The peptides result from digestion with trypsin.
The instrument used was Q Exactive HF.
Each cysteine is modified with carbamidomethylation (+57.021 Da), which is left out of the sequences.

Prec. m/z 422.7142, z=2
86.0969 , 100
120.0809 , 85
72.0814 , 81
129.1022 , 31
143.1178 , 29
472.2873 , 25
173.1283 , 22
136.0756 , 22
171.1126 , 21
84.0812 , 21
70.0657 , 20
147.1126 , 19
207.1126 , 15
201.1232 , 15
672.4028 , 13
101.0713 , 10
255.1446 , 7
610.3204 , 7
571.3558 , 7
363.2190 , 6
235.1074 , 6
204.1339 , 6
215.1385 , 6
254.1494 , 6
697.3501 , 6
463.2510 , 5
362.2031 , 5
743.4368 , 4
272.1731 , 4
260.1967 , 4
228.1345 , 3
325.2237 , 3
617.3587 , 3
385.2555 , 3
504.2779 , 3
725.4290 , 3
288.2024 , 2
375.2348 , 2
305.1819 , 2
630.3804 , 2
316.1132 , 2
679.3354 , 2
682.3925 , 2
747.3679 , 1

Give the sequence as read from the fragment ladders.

Given a precursor m/z of 422.7142 and a charge of 2+, the neutral mass equals 843.414 Da.

Take water plus a proton (19.018) as the start and read the y series from the C-terminus:
y1 147.1126: +128.0948 = K
y2 204.1339: +57.0213 = G
y3 305.1819: +101.0480 = T
y4 362.2031: +57.0212 = G
y5 463.2510: +101.0479 = T
y6 610.3204: +147.0694 = F
y7 697.3501: +87.0297 = S
From the last y ion to the intact peptide (MH+): 147.07 = F

The peptide FSFTGTGK is the match, with a theoretical mass of 843.413 Da.

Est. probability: 99%
Peak annotations:
y1: 147.11
y2: 204.13
y3: 305.18
y4: 362.20
y5: 463.25
y6: 610.32
y7: 697.35
b2: 235.11
y1-H2O: 129.10
y7-H2O: 679.34
a2: 207.11
immonium K-NH3: 84.08
immonium F: 120.08